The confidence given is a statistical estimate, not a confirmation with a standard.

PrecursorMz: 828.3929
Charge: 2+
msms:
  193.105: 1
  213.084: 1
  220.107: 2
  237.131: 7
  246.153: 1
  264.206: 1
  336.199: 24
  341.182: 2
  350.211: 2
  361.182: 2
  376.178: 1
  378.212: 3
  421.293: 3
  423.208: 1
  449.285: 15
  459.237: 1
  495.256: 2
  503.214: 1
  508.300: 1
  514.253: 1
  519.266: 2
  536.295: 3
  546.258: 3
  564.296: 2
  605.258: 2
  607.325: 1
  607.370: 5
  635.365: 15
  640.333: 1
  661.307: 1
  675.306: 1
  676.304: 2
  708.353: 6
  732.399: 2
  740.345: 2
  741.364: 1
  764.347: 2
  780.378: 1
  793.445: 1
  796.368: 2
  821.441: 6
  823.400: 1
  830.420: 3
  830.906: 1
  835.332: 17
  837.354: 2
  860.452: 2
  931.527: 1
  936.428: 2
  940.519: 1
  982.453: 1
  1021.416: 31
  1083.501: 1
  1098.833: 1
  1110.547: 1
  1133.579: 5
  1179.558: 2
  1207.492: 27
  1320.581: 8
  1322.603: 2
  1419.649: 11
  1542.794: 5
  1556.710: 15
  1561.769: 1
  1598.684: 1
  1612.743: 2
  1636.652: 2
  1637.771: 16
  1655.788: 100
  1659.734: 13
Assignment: VHVLWWC[Carbamidomethyl]ENADAR [very strong]
Modifications: carbamidomethylation on C7
Precursor mass error: +2.3 ppm
Intensity explained: 47%
Cleavages seen: 10 of 12
Neutral mass: 1654.771 Da
Fragment matches:
y8 1021.42
y9 1207.49
b3 336.20
y7 835.33
y12 1556.71
b4 449.29
b5 635.37
y11 1419.65
y10 1320.58
b2 237.13
b6 821.44
a5 607.37
int HVLW 536.30
a4 421.29
y5 546.26
y3 361.18
y6 675.31
y2 246.15
a6 793.45

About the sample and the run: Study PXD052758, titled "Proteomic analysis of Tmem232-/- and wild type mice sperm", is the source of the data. The sample material stems from Mus musculus. Recorded for this sample: material: sperm from caudal epididymis; time: 8 weeks old; multiplexed genotypes: Tmem232 knockout and wild type. The protease here was trypsin. MS instrument: timsTOF Pro. Charge deconvolution was applied to those fragments whose charge was readable.